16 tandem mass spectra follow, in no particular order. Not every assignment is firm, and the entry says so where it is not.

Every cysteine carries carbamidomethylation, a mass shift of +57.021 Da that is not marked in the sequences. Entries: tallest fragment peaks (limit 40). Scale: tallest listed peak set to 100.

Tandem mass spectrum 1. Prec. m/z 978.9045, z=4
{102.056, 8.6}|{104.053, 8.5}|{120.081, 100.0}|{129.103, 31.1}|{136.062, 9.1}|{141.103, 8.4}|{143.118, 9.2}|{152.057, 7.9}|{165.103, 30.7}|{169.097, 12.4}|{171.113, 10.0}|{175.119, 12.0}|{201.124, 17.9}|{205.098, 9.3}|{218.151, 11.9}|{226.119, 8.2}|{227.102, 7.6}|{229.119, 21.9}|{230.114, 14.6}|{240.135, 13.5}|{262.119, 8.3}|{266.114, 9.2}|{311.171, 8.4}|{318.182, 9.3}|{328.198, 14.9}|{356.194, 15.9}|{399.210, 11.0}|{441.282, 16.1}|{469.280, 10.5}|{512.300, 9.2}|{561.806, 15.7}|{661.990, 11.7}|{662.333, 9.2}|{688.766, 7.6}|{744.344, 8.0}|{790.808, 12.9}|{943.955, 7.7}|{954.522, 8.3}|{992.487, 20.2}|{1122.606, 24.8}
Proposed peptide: no peptide assigned

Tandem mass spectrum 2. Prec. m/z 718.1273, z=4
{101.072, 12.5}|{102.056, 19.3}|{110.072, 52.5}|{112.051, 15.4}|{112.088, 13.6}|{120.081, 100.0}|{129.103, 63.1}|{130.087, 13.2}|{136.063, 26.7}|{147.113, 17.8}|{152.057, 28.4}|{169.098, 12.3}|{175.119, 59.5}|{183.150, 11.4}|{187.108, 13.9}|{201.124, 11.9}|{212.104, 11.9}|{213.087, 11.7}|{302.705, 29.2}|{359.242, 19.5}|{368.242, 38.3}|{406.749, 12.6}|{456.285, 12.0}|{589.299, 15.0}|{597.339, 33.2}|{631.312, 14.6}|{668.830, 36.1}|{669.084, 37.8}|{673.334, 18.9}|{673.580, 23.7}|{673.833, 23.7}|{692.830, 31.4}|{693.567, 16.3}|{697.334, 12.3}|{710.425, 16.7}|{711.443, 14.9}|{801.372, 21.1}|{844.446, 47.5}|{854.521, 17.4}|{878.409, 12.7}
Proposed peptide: RPITEIQS(ph)PNENLAIEQPAKRPSAK at M+2
How sure: low
Fragment ions:
101.07 → Q immonium
102.06 → E immonium
112.09 → R-NH3 immonium
129.10 → y1-H2O
130.09 → y1-NH3
147.11 → y1
175.12 → b3-H2O 2+
201.12 → y2-NH3
597.34 → b5
710.43 → b6
854.52 → y8

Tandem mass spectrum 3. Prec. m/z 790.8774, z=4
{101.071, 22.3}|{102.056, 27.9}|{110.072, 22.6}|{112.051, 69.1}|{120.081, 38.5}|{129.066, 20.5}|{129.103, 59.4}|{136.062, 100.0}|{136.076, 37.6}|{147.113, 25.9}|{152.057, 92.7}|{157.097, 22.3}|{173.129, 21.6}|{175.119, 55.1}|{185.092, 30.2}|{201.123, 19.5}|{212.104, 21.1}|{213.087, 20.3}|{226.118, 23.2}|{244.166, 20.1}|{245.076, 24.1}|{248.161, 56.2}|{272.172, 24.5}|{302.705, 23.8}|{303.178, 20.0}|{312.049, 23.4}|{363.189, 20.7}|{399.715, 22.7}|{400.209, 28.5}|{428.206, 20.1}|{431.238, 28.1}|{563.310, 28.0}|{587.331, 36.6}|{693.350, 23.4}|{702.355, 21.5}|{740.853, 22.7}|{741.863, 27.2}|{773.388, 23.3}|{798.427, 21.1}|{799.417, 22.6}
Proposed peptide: LGVNGVT(ph)SPNGSNSNLRPSSSPTGPN(deam)GVQAGR at M+1
How sure: low
Fragment ions:
101.07 → Q immonium
175.12 → y1
303.18 → y3
400.21 → y8 2+
431.24 → y4
587.33 → y6
702.36 → y7
799.42 → y8

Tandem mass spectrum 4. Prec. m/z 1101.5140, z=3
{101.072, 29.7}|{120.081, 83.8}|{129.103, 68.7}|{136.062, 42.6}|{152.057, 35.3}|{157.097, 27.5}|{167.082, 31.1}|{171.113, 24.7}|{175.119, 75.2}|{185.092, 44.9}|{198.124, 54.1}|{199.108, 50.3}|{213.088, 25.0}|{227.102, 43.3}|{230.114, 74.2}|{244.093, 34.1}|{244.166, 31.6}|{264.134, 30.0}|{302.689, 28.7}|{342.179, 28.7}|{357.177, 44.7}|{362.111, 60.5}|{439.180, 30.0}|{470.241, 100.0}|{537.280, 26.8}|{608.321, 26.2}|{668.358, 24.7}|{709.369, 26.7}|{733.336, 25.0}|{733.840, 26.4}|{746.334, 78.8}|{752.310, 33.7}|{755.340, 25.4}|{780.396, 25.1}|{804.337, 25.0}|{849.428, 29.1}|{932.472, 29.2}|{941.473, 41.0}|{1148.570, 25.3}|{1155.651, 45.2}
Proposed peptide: GVGIQQGLPSSISPPFQPPS(ph)PTTS(ph)ATASFQR at M+2
How sure: low
Other candidates: GVGIQQGLPSSISPPFQ(deam)PPS(ph)PTTS(ph)ATASFQR at M+1 (very low); GVGIQQ(deam)GLPSSISPPFQPPS(ph)PTTS(ph)ATASFQR at M+1 (very low); GVGIQ(deam)QGLPSSISPPFQPPS(ph)PTTS(ph)ATASFQR at M+1 (very low)
A deamidated peptide is hard to tell from a heavier isotope of the unmodified one.
Fragment ions (first sequence):
101.07 → Q immonium
120.08 → F immonium
129.10 → a2
157.10 → b2
175.12 → y1
362.11 → internal PPS(ph)
470.24 → internal PPFQ
537.28 → y4
608.32 → y5
709.37 → y6
755.34 → y14-H3PO4 2+
780.40 → y7
804.34 → y14 2+
849.43 → y8-H3PO4
1148.57 → y11-H3PO4

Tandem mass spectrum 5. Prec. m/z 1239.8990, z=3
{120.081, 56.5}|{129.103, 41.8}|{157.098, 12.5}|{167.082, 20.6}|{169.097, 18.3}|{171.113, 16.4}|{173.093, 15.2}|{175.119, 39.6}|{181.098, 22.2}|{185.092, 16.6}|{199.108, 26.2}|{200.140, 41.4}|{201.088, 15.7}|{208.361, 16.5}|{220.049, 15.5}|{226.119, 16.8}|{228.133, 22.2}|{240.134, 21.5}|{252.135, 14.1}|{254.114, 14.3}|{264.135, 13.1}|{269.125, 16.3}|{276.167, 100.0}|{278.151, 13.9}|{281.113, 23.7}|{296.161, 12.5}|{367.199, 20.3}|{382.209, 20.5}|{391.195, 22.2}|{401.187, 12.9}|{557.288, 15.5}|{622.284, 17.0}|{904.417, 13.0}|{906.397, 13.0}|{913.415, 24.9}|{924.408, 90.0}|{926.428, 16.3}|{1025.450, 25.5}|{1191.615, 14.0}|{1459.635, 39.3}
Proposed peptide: NLPTMAGS(ph)PGNLISLAGESPPTAPSSYTPSSFDDTR at M+2
How sure: low
Other candidates: NLPT(ph)MAGSPGNLISLAGESPPTAPSSYTPSSFDDTR at M+2 (very low); NLPTMAGSPGNLISLAGES(ph)PPTAPSSYTPSSFDDTR at M+2 (very low)
The doubt is over which residue is modified.
Fragment ions (first sequence):
120.08 → F immonium
157.10 → internal SP-CO
167.08 → internal SP-H2O
169.10 → internal AP
171.11 → internal PT-CO
173.09 → internal TA
175.12 → y1
181.10 → internal PT-H2O
185.09 → internal SP
199.11 → internal PT
200.14 → a2
228.13 → b2
269.13 → internal PGN
276.17 → y2
278.15 → internal PPT-H2O
296.16 → internal PPT
367.20 → internal PPTA
382.21 → internal PGNL
391.20 → y3
401.19 → internal PTMA
904.42 → y17-H2O 2+
906.40 → y8-H2O
913.42 → y17 2+
924.41 → y8
1025.45 → y9
1459.64 → y13

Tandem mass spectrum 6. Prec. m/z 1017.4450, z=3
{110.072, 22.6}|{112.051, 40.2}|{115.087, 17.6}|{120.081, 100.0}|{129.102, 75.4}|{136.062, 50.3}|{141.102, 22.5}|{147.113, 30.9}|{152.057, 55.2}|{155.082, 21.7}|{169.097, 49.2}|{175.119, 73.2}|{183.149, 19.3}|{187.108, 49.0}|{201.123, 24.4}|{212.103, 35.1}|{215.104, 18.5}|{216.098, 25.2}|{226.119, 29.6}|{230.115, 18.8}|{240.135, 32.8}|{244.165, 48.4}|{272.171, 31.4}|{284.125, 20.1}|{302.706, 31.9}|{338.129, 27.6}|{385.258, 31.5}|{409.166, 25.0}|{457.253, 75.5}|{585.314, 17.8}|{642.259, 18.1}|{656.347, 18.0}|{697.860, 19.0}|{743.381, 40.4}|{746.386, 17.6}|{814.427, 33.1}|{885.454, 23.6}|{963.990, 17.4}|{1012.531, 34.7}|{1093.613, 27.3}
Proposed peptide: NLDNGSFTPTTPGEANSFS(ph)FAASAQPQGR at M+1
How sure: very low
Other candidates: NLDN(deam)GS(ph)FTPTTPGEANSFSFAASAQPQGR (very low); N(deam)LDNGS(ph)FTPTTPGEANSFSFAASAQPQGR (very low); NLDNGSFTPTTPGEANS(ph)FSFAASAQPQGR at M+1 (very low)
Fragment ions (first sequence):
120.08 → F immonium
175.12 → y1
212.10 → internal AAS-H2O
230.12 → internal AAS
284.13 → internal PGE
457.25 → y4
585.31 → y5
656.35 → y6
743.38 → y7
814.43 → y8
885.45 → y9

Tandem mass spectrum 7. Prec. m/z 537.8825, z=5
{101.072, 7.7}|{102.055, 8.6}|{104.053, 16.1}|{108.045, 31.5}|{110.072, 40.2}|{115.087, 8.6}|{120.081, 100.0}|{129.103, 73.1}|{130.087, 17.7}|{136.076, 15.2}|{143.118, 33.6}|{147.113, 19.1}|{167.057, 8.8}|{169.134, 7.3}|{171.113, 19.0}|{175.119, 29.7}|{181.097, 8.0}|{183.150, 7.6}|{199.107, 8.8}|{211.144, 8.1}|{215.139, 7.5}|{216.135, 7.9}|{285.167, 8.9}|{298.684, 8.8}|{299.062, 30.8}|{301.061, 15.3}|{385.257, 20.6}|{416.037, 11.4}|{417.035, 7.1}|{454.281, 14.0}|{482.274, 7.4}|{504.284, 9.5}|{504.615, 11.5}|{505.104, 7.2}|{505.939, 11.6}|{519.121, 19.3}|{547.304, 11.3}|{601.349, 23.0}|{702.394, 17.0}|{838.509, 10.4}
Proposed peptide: GLSKPLLELMPTLGTDAFTFS(ph)PIR at M+1
How sure: high
Theoretical neutral mass: 2683.3696 Da | Organism: Neurospora crassa | Residues the ladder does not order: G1-L2, S3-E8, L9-S21, P22-I23
Fragment ions:
102.06 → E immonium
104.05 → M immonium
120.08 → F immonium
143.12 → a2
171.11 → b2
175.12 → y1
385.26 → y3
454.28 → y4-H3PO4
601.35 → y5-H3PO4
702.39 → y6-H3PO4
838.51 → b8

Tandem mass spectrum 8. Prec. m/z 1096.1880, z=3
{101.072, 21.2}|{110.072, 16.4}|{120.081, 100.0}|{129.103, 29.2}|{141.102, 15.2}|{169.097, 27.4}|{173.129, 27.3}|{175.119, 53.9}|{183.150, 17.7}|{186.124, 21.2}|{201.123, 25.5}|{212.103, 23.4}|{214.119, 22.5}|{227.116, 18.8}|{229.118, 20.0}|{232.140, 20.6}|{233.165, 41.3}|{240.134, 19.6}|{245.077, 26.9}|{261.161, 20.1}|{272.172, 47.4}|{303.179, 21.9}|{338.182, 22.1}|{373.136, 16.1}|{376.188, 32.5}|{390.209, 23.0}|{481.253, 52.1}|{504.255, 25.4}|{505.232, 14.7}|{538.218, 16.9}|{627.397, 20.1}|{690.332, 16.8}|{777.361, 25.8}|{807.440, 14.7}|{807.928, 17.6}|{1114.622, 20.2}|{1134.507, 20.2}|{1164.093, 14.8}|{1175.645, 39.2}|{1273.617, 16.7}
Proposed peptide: FLDEQTQPILNPETEKTSRPS(ph)S(ph)PVKQR at M+1
How sure: very low
Other candidates: FLDEQTQPILNPETEKTS(ph)RPSS(ph)PVKQR at M+1 (very low); FLDEQTQPILNPET(ph)EKTSRPSS(ph)PVKQR at M+1 (very low); FLDEQTQPILNPETEKT(ph)SRPSS(ph)PVKQR at M+1 (very low)
The doubt is over which residue is modified.
Fragment ions (first sequence):
101.07 → Q immonium
120.08 → F immonium
175.12 → y1
233.17 → a2
261.16 → b2
303.18 → y2
373.14 → internal DEQ
376.19 → b3
505.23 → b4
627.40 → y5

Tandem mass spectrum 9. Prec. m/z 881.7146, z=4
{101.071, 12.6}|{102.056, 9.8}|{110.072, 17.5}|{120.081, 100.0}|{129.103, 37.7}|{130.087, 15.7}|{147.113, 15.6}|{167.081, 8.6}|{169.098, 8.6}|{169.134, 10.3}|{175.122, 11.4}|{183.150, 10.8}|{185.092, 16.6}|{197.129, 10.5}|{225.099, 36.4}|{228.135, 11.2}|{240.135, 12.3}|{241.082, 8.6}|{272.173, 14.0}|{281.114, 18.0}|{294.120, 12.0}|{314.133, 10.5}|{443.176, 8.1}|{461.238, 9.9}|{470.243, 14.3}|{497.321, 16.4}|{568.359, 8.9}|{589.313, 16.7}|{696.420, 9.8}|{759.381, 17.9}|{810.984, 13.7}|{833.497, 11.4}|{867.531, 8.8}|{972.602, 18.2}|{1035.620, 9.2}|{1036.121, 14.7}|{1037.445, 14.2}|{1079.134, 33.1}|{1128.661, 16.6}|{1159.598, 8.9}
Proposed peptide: RFDAVTS(ph)PTLVSGS(ph)PLITSRPVTVAIQAPKPR at M+2
How sure: moderate
Other candidates: RFDAVT(ph)SPTLVSGS(ph)PLITSRPVTVAIQAPKPR at M+2 (very low)
The doubt is over which residue is modified.
Organism: Neurospora crassa
Fragment ions (first sequence):
101.07 → Q immonium
120.08 → F immonium
169.10 → internal AP
169.13 → internal PV-CO
175.12 → y1
197.13 → internal PV
272.17 → y2
497.32 → y4
568.36 → y5
589.31 → b5
696.42 → y6
759.38 → b7-H3PO4
810.98 → y15 2+
867.53 → y16 2+
972.60 → y18 2+
1035.62 → y20-H3PO4 2+
1036.12 → y20-H3PO4 2+ iso1
1037.45 → b9-H2O
1079.13 → y21-H3PO4 2+
1128.66 → y22-H3PO4 2+

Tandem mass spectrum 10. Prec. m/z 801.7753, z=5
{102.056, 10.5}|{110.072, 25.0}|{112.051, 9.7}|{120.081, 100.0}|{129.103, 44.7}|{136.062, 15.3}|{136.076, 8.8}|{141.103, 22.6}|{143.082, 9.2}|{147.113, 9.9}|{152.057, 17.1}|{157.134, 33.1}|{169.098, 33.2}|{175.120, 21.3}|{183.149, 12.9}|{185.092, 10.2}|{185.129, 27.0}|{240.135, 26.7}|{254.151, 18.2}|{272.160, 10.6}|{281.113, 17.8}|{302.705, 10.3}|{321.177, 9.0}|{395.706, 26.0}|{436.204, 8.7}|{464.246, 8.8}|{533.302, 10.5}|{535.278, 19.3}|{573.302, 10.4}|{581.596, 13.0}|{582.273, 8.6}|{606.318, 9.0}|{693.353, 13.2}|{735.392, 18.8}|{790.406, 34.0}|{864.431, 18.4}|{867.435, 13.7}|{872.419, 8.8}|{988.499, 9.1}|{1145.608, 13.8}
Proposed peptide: IASAPPVQQHQPPHPHSKPTHS(ph)PGPSAS(ph)PTPSAASTTR at M+1
How sure: very low
Other candidates: IASAPPVQQHQPPHPHS(ph)KPTHSPGPSAS(ph)PTPSAASTTR at M+1 (very low)
The doubt is over which residue is modified.
Fragment ions (first sequence):
110.07 → H immonium
157.13 → a2
175.12 → y1
185.13 → b2
254.15 → b3-H2O
272.16 → b3
395.71 → y8 2+
464.25 → y4
535.28 → y5
606.32 → y6
693.35 → y7
790.41 → y8
988.50 → y10

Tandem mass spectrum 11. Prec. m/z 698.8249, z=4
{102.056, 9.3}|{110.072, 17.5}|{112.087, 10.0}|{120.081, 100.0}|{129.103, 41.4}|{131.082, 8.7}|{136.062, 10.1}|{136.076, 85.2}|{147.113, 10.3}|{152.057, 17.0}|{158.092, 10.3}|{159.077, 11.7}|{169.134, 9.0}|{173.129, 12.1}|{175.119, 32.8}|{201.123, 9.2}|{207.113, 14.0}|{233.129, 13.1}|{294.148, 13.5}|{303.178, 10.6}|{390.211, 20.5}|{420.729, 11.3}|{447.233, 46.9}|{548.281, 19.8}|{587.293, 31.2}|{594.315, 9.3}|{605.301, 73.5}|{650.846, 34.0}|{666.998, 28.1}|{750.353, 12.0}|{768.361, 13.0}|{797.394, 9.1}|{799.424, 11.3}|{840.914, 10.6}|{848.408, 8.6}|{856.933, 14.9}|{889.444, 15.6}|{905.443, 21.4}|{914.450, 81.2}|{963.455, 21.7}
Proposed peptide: FSTELERPARLS(ph)LDDDPYGTGSAGR at M+2
How sure: high
Other candidates: FS(ph)TELERPARLSLDDDPYGTGSAGR at M+2 (very low)
The doubt is over which residue is modified.
Theoretical neutral mass: 2789.2658 Da | Organism: Neurospora crassa | Residues the ladder does not order: F1-R10, S12-D14, D15-P17, A23-G24
Fragment ions (first sequence):
102.06 → E immonium
112.09 → R-NH3 immonium
120.08 → F immonium
131.08 → internal GT-CO
136.08 → Y immonium
158.09 → y1-NH3
159.08 → internal GT
175.12 → y1
207.11 → a2
294.15 → y7-H2O 2+
303.18 → y3
390.21 → y4
447.23 → y5
548.28 → y6
587.29 → y7-H2O
594.32 → b10 2+
605.30 → y7
650.85 → b11 2+
750.35 → y8-H2O
768.36 → y8
799.42 → b14-H3PO4 2+
848.41 → b14 2+
856.93 → b15-H3PO4 2+
914.45 → b16-H3PO4 2+

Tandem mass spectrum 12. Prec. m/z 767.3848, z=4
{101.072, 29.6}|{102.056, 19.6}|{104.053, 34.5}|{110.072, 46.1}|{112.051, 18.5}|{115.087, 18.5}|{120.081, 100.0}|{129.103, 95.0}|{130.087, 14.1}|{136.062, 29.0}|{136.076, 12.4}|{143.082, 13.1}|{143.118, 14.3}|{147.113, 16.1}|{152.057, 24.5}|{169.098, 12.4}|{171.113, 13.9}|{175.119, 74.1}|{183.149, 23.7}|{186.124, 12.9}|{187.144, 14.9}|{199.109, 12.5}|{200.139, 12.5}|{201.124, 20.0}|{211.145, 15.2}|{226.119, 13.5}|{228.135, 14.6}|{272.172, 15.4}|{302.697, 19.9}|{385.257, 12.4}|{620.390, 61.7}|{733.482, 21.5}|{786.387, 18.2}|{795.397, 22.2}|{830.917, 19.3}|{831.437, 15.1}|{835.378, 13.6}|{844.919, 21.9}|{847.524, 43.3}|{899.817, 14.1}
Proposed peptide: DDGPVRPSSRGPTT(ph)PSVMSTLNLGLFKR at M+1
How sure: very low
Other candidates: DDGPVRPSSRGPTTPS(ph)VMSTLNLGLFKR at M+1 (very low); DDGPVRPS(ph)SRGPTTPSVMSTLNLGLFKR at M+1 (very low); DDGPVRPSS(ph)RGPTTPSVMSTLNLGLFKR at M+1 (very low)
The doubt is over which residue is modified.
Fragment ions (first sequence):
104.05 → M immonium
120.08 → F immonium
175.12 → y1
620.39 → y5
733.48 → y6
795.40 → b16-H3PO4 2+
835.38 → b16-H2O 2+
844.92 → b17-H3PO4 2+
847.52 → y7

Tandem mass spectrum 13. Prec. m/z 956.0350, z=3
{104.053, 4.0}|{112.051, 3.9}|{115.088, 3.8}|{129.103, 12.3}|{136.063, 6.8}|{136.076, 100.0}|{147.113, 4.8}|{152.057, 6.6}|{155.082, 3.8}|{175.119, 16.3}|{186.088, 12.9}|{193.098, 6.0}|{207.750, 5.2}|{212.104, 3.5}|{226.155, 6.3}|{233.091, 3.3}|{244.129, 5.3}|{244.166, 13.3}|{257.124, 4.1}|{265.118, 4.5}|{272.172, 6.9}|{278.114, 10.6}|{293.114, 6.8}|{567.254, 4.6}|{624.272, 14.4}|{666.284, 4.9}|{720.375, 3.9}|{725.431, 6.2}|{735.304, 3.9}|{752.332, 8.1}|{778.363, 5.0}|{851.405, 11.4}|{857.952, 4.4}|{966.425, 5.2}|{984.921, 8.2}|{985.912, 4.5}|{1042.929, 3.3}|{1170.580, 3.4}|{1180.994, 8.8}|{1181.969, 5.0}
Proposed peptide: GGYEGGYDGSRPES(ph)DEYDVQGGYGDR at M+1
How sure: low
Other candidates: GGYEGGYDGS(ph)RPESDEYDVQGGYGDR at M+1 (low)
The doubt is over which residue is modified.
Organism: Neurospora crassa
Fragment ions (first sequence):
136.08 → Y immonium
175.12 → y1
186.09 → internal QG
265.12 → internal YE-CO
278.11 → b3
293.11 → internal YE
567.25 → y5
624.27 → y6
735.30 → y7-NH3
752.33 → y7
851.41 → y8
966.43 → y9
984.92 → y18-H3PO4 2+
1180.99 → y22-H3PO4 2+

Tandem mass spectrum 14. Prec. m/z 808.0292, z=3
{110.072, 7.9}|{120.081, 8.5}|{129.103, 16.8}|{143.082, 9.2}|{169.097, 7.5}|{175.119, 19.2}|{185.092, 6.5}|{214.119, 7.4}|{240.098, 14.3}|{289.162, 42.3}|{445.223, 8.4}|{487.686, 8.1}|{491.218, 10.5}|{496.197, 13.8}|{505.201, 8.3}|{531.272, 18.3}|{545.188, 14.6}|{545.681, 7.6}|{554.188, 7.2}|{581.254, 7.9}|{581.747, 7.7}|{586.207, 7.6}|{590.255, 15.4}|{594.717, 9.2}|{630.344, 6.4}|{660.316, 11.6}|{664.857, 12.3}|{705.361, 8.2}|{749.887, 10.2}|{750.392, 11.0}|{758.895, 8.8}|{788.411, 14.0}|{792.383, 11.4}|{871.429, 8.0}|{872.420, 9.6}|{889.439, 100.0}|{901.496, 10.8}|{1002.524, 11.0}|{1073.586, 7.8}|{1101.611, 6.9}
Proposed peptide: QHQDAS(ph)GSDTVAAALPSTLSDNR at M+1
How sure: very low
Other candidates: QHQDASGSDT(ph)VAAALPSTLSDNR at M+1 (very low); QHQDASGS(ph)DTVAAALPSTLSDNR at M+1 (very low)
The doubt is over which residue is modified.
Organism: Neurospora crassa
Fragment ions (first sequence):
110.07 → H immonium
143.08 → internal AA
175.12 → y1
185.09 → internal PS
214.12 → internal AAA
289.16 → y2
445.22 → y8 2+
491.22 → y4
505.20 → b10-H3PO4 2+
545.19 → b10-H2O 2+
545.68 → b10-NH3 2+
554.19 → b10 2+
590.26 → b12-H3PO4 2+
594.72 → b11-H2O 2+
705.36 → y6
792.38 → y7
871.43 → y8-H2O
872.42 → y8-NH3
889.44 → y8
1002.52 → y9

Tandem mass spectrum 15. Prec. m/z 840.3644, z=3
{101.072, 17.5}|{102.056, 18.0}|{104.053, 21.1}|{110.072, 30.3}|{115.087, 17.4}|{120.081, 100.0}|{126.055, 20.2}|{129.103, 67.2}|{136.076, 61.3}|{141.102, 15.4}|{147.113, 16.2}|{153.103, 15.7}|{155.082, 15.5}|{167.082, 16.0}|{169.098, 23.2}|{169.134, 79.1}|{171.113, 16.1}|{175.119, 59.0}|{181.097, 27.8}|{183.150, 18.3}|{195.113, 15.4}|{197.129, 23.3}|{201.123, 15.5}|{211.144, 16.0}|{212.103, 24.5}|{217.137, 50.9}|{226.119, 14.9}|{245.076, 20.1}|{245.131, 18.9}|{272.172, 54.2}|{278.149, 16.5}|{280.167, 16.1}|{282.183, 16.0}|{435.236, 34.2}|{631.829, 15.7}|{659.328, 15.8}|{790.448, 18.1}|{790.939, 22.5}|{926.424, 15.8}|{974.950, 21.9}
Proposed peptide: IMSGT(ph)PPVYYQSGSSSHSHPYR at M+1
How sure: low
Other candidates: IMS(ph)GTPPVYYQSGSSSHSHPYR at M+1 (very low)
The doubt is over which residue is modified.
Organism: Neurospora crassa
Fragment ions (first sequence):
101.07 → Q immonium
104.05 → M immonium
110.07 → H immonium
136.08 → Y immonium
175.12 → y1
217.14 → a2
245.13 → b2
435.24 → y3
659.33 → y5
926.42 → y16 2+
974.95 → y17 2+

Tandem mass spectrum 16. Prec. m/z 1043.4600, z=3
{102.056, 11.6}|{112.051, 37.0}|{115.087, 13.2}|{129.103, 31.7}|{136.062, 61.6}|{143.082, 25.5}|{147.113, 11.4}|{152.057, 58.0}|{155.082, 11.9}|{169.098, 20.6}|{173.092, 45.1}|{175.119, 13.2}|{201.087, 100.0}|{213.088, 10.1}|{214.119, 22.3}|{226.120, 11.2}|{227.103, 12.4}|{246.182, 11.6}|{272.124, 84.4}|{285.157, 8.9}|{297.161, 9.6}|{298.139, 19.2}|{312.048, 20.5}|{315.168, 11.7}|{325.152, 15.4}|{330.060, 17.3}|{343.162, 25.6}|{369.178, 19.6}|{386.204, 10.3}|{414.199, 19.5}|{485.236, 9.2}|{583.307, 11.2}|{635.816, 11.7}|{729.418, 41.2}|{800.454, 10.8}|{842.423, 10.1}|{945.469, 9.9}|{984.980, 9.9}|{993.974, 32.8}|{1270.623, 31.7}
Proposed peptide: AEAAAADTEVTNSSNTGS(ph)VPDEEAPKEEVK at M+2
How sure: very low
Other candidates: AEAAAADTEVTNSS(ph)NTGSVPDEEAPKEEVK at M+2 (very low); AEAAAADTEVTNSSNT(ph)GSVPDEEAPKEEVK at M+2 (very low); AEAAAADTEVTNS(ph)SNTGSVPDEEAPKEEVK at M+2 (very low)
The doubt is over which residue is modified.
Fragment ions (first sequence):
102.06 → E immonium
115.09 → internal AA-CO
129.10 → y1-H2O
143.08 → internal AA
147.11 → y1
169.10 → internal AP
173.09 → a2
201.09 → b2
213.09 → internal PD
214.12 → internal AAA
246.18 → y2
272.12 → b3
285.16 → internal AAAA
298.14 → internal EAP
315.17 → a4
325.15 → b4-H2O
343.16 → b4
386.20 → a5
414.20 → b5
485.24 → b6
583.31 → internal PKEEV
635.82 → y11 2+
729.42 → y6
800.45 → y7
1270.62 → y11

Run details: The sample was prepared from Neurospora crassa. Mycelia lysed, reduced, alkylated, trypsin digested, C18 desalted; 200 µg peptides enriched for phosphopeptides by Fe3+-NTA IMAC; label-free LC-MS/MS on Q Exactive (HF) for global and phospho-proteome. Proteolytic enzyme: trypsin.